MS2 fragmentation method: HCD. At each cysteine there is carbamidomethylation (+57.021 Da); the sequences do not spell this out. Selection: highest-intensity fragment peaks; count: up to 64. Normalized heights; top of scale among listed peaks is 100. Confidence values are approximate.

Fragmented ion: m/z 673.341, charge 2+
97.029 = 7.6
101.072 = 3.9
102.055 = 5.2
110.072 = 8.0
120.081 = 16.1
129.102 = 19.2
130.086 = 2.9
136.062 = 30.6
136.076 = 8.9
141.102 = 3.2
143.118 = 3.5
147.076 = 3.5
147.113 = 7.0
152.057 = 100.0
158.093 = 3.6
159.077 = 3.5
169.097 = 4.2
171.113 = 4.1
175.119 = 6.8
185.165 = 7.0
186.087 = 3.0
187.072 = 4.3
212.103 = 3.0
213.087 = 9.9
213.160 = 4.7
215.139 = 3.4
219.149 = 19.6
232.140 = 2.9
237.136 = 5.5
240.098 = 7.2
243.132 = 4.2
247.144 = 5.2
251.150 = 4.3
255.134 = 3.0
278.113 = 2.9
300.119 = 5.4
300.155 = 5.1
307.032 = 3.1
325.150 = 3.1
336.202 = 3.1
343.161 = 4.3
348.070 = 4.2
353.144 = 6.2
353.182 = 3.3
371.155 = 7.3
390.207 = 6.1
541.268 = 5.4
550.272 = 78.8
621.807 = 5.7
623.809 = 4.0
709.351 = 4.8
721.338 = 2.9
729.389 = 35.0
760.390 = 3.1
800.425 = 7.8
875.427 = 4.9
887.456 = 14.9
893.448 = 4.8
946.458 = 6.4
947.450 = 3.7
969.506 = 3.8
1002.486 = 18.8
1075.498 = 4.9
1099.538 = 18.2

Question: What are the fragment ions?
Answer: 102.06 is E immonium; 120.08 is F immonium; 158.09 is y1-NH3; 175.12 is y1; 219.15 is a2; 247.14 is b2; 300.12 is internal PN[Deamidated]S; 300.16 is internal LEG; 371.16 is internal PN[Deamidated]SA; 390.21 is y4; 541.27 is y11-H2O++; 550.27 is y11++; 623.81 is y12++; 729.39 is y7; 800.43 is y8; 887.46 is y9; 1002.49 is y10; 1099.54 is y11

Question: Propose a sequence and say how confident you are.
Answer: VFPN[Deamidated]SAPLEGGTR
Confidence in the match: 0.99

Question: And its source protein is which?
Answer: Hepatocyte growth factor receptor (MET, P08581), residues 568 to 580.